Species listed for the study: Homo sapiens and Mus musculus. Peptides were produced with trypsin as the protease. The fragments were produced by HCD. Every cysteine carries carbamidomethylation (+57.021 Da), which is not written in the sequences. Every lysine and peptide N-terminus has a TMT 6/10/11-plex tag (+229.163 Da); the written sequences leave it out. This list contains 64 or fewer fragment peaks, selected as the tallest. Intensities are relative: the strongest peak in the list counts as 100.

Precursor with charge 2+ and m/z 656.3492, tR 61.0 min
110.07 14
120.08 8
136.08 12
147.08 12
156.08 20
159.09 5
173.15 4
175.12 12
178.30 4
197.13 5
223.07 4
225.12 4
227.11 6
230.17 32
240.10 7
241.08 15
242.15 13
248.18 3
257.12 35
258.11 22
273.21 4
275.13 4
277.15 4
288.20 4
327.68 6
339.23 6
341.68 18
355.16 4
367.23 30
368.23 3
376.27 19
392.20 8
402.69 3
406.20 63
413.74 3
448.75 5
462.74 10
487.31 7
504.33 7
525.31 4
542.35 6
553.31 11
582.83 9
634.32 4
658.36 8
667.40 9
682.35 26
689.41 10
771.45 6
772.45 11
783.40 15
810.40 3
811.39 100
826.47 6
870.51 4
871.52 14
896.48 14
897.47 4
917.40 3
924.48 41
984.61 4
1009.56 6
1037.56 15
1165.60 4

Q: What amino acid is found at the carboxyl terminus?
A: Glutamine (Q)

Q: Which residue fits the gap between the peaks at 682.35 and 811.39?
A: Delta = 129.04; match: glutamate (E) (residue mass 129.04).

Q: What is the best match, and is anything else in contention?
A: HWEEILQQ
Est. probability: 0.99

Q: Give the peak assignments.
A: y1 at 147.08, y2 at 275.13, b1 at 367.23, b2 at 553.31, b3 at 682.35, b4 at 811.39, b4++ at 406.20, b5 at 924.48, b5++ at 462.74, b6 at 1037.56, y2-H2O at 257.12, y2-NH3 at 258.11, a1 at 339.23, a2 at 525.31, a4 at 783.40, a5 at 896.48, a6 at 1009.56, LQ internal at 242.15, imm(H) at 110.07, imm(W) at 159.09, tag ion at 230.17

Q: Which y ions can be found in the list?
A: y1 and y2.